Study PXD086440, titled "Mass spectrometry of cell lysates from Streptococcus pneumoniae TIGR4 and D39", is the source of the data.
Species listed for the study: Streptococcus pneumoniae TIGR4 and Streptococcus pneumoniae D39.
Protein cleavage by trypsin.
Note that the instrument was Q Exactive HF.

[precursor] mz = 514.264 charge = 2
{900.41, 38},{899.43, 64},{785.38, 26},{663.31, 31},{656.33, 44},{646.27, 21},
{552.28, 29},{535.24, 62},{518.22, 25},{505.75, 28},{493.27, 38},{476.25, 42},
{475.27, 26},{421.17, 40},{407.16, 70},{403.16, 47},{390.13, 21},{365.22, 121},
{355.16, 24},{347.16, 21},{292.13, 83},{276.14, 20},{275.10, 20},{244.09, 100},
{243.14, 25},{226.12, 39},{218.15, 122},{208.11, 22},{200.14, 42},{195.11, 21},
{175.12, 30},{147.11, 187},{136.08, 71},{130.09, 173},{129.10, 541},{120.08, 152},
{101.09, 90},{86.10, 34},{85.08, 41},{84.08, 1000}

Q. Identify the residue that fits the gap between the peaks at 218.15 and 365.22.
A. gap=147.07; residue=phenylalanine (F); residue mass=147.07

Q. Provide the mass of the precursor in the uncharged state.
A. 1026.513 Da, obtained as 2 × (m/z − 1.00728).

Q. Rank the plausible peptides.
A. KNEYQFAK
Chance of being right: 99%
Runners-up: none found

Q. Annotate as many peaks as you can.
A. 84.08 imm. K-NH3 | 120.08 imm. F | 129.10 y1-H2O | 136.08 imm. Y | 147.11 y1 | 200.14 y2-H2O | 218.15 y2 | 226.12 b2-NH3 | 243.14 b2 | 355.16 b3-NH3 | 365.22 y3 | 403.16 int. EYQ-H2O | 407.16 int. NEY | 421.17 int. EYQ | 475.27 y4-H2O | 476.25 y4-NH3 | 493.27 y4 | 505.75 prec-NH3++ | 518.22 b4-NH3 | 646.27 b5-NH3 | 656.33 y5 | 663.31 b5 | 785.38 y6 | 899.43 y7

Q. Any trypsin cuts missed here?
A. The number of missed sites is 1: after K1.

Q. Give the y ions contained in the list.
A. y1, y2, y3, y4, y5, y6 and y7.

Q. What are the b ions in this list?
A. b2 and b5.